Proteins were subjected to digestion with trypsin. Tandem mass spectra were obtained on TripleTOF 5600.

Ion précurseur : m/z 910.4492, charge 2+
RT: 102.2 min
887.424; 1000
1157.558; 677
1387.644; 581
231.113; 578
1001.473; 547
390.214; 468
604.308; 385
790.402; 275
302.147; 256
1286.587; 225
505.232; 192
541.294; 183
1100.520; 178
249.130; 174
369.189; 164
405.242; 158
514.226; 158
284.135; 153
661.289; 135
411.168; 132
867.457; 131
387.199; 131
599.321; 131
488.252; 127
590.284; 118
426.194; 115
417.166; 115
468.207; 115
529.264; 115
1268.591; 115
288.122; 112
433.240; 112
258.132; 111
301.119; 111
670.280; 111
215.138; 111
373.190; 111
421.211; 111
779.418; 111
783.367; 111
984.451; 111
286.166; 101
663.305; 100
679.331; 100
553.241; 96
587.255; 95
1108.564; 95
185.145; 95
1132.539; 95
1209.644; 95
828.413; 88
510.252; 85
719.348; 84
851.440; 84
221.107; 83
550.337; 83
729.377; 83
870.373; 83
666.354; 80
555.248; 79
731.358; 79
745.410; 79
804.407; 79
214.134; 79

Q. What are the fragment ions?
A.
390.214 → y4
505.232 → y5 +D
604.308 → y6 +V
887.424 → y9 +PAD
1001.473 → y10 +N
1100.520 → y11 +V
1157.558 → y12 +G
1286.587 → y13 +E
1387.644 → y14 +T
433.240 → b4
373.190 → y4-NH3
984.451 → y10-NH3
1268.591 → y13-H2O
828.413 → y17-NH3++
231.113 → b2-H2O
302.147 → b3-H2O
215.138 → IT internal
288.122 → TEG internal

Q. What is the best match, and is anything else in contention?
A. FTAITEGVNPADVDGTGR
Estimated confidence: near certain, 99%

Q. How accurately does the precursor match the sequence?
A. With a calculated m/z of 910.4447, the error comes to +5.0 ppm.

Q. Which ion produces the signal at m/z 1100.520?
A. m/z 1100.520, ion y11, the last 11 residues (VNPADVDGTGR), charge 1+.

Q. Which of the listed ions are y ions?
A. y4, y5, y6, y9, y10, y11, y12, y13 and y14.

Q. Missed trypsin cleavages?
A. None were missed.